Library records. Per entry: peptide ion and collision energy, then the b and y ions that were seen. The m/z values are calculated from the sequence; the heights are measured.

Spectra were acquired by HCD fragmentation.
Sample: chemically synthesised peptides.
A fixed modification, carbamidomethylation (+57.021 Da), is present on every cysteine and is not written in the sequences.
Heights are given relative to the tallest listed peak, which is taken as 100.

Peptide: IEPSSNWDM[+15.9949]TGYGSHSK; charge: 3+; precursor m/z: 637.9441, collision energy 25
peak(234.145, 1) y2
peak(243.134, 29) b2
peak(418.698, 1) y8^2+
peak(515.257, 3) y5
peak(549.730, 1) y10^2+
peak(642.769, 2) y11^2+
peak(678.321, 2) y6
peak(699.791, 1) y12^2+
peak(735.342, 2) y7
peak(743.307, 3) y13^2+
peak(786.823, 5) y14^2+
peak(835.349, 100) y15^2+
peak(899.870, 2) y16^2+
peak(983.425, 2) y9
peak(1098.452, 2) y10

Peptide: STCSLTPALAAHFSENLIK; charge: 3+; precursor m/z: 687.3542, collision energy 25
peak(147.113, 5) y1
peak(189.087, 29) b2
peak(260.197, 4) y2
peak(349.118, 8) b3
peak(436.150, 7) b4
peak(487.324, 1) y4
peak(494.267, 4) y8^2+
peak(549.234, 5) b5
peak(621.846, 4) y11^2+
peak(650.281, 4) b6
peak(657.364, 3) y12^2+
peak(703.398, 3) y6
peak(705.891, 94) y13^2+
peak(756.414, 100) y14^2+
peak(812.956, 39) y15^2+
peak(850.467, 6) y7
peak(856.473, 83) y16^2+
peak(936.488, 64) y17^2+
peak(987.526, 10) y8
peak(1058.563, 5) y9
peak(1129.600, 7) y10
peak(1410.774, 5) y13

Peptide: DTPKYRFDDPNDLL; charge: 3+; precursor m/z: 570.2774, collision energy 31
peak(132.102, 39) y1
peak(217.082, 9) b2
peak(245.186, 5) y2
peak(512.248, 2) b8^2+
peak(569.762, 24) b9^2+
peak(571.309, 7) y5
peak(618.288, 5) b10^2+
peak(675.310, 24) b11^2+
peak(732.823, 100) b12^2+
peak(789.365, 7) b13^2+
peak(1138.516, 10) b9
peak(1464.639, 2) b12

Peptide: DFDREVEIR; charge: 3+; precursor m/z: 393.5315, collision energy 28
peak(175.119, 11) y1
peak(263.103, 4) b2
peak(288.203, 32) y2
peak(401.233, 23) y6^2+
peak(417.246, 28) y3
peak(458.746, 100) y7^2+
peak(516.314, 5) y4
peak(532.280, 18) y8^2+
peak(534.231, 2) b4
peak(645.357, 3) y5
peak(663.273, 11) b5

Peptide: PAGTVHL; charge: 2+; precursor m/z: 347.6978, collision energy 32
peak(132.102, 8) y1
peak(169.097, 14) b2
peak(226.119, 13) b3
peak(269.161, 100) y2
peak(282.150, 5) b6^2+
peak(327.166, 20) b4
peak(368.229, 6) y3
peak(426.235, 6) b5
peak(526.298, 10) y5
peak(597.336, 22) y6

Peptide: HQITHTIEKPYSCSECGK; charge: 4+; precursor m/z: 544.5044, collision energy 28
peak(147.113, 18) y1
peak(204.134, 18) y2
peak(266.125, 27) b2
peak(309.161, 82) b5^2+
peak(359.685, 55) b6^2+
peak(364.165, 36) y3
peak(370.639, 18) y6^2+
peak(379.209, 9) b3
peak(450.238, 9) b11^3+
peak(480.257, 27) b4
peak(480.749, 9) b8^2+
peak(520.234, 18) y13^3+
peak(565.920, 18) y14^3+
peak(580.240, 36) y5
peak(599.603, 9) y15^3+
peak(604.618, 18) b15^3+
peak(608.260, 18) y10^2+
peak(617.315, 18) b5
peak(637.298, 36) y16^3+
peak(672.782, 36) y11^2+
peak(676.968, 18) b17^3+
peak(679.984, 45) y17^3+
peak(729.324, 73) y12^2+
peak(740.270, 27) y6
peak(779.847, 100) y13^2+
peak(827.302, 45) y7
peak(898.901, 18) y15^2+
peak(960.490, 9) b8
peak(990.366, 9) y8
peak(1087.418, 55) y9

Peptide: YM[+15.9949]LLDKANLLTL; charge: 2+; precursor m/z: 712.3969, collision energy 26
peak(132.102, 7) y1
peak(233.150, 100) y2
peak(311.106, 52) b2
peak(346.234, 8) y3
peak(424.190, 26) b3
peak(483.242, 16) b8^2+
peak(537.274, 15) b4
peak(539.784, 45) b9^2+
peak(596.326, 23) b10^2+
peak(646.850, 39) b11^2+
peak(652.301, 9) b5
peak(887.520, 11) y8
peak(965.476, 15) b8
peak(1078.560, 43) b9
peak(1113.688, 22) y10
peak(1191.644, 39) b10

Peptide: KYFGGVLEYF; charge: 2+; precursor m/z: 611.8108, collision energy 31
peak(166.086, 93) y1
peak(292.166, 3) b2
peak(329.150, 62) y2
peak(439.234, 9) b3
peak(496.255, 8) b4
peak(553.277, 9) b5
peak(652.345, 50) b6
peak(765.429, 39) b7
peak(894.472, 100) b8
peak(1057.535, 23) b9

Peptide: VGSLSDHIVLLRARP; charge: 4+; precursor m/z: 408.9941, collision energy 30
peak(157.097, 4) b2
peak(358.901, 6) y9^3+
peak(397.244, 3) y10^3+
peak(412.777, 5) y7^2+
peak(426.254, 14) y11^3+
peak(463.949, 16) y12^3+
peak(469.319, 8) y8^2+
peak(492.960, 9) y13^3+
peak(506.635, 5) b14^3+
peak(511.967, 18) y14^3+
peak(537.848, 38) y9^2+
peak(595.362, 21) y10^2+
peak(638.878, 100) y11^2+
peak(645.880, 1) b12^2+
peak(695.420, 22) y12^2+

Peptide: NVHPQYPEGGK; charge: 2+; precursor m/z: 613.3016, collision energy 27
peak(147.113, 4) y1
peak(204.134, 4) y2
peak(214.119, 5) b2
peak(261.156, 19) y3
peak(351.178, 85) b3
peak(390.198, 1) y4
peak(438.217, 11) y8^2+
peak(487.251, 22) y5
peak(506.746, 100) y9^2+
peak(511.738, 2) b9^2+
peak(556.280, 5) y10^2+
peak(576.289, 3) b5
peak(650.314, 8) y6
peak(739.352, 8) b6
peak(778.373, 3) y7
peak(875.426, 100) y8
peak(965.448, 6) b8
peak(1012.485, 9) y9
peak(1022.469, 2) b9
peak(1079.490, 3) b10

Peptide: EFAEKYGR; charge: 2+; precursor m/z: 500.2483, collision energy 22
peak(175.119, 5) y1
peak(232.140, 19) y2
peak(262.153, 4) y4^2+
peak(277.118, 42) b2
peak(303.150, 1) b5^2+
peak(326.674, 6) y5^2+
peak(348.155, 15) b3
peak(362.193, 86) y6^2+
peak(395.204, 54) y3
peak(435.727, 100) y7^2+
peak(477.198, 16) b4
peak(523.299, 62) y4
peak(605.293, 3) b5
peak(652.341, 37) y5
peak(723.378, 76) y6
peak(768.356, 3) b6
peak(825.378, 2) b7
peak(870.447, 2) y7

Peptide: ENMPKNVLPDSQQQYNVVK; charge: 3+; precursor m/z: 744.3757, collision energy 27
peak(147.113, 17) y1
peak(244.093, 18) b2
peak(246.181, 15) y2
peak(345.250, 6) y3
peak(375.133, 7) b3
peak(407.200, 7) b7^2+
peak(439.740, 2) y7^2+
peak(459.293, 9) y4
peak(463.742, 4) b8^2+
peak(547.285, 3) y9^2+
peak(569.782, 2) b10^2+
peak(613.298, 2) b11^2+
peak(622.356, 19) y5
peak(653.325, 100) y11^2+
peak(709.867, 7) y12^2+
peak(714.324, 8) b6
peak(741.356, 3) b13^2+
peak(750.414, 23) y6
peak(805.386, 2) b14^2+
peak(813.392, 48) b7
peak(878.473, 26) y7
peak(880.471, 4) y15^2+
peak(926.476, 38) b8
peak(928.997, 17) y16^2+
peak(993.473, 2) b17^2+
peak(994.517, 5) y17^2+
peak(1006.532, 5) y8
peak(1093.564, 12) y9
peak(1138.556, 4) b10
peak(1208.591, 9) y10
peak(1225.588, 2) b11
peak(1305.643, 56) y11
peak(1418.727, 2) y12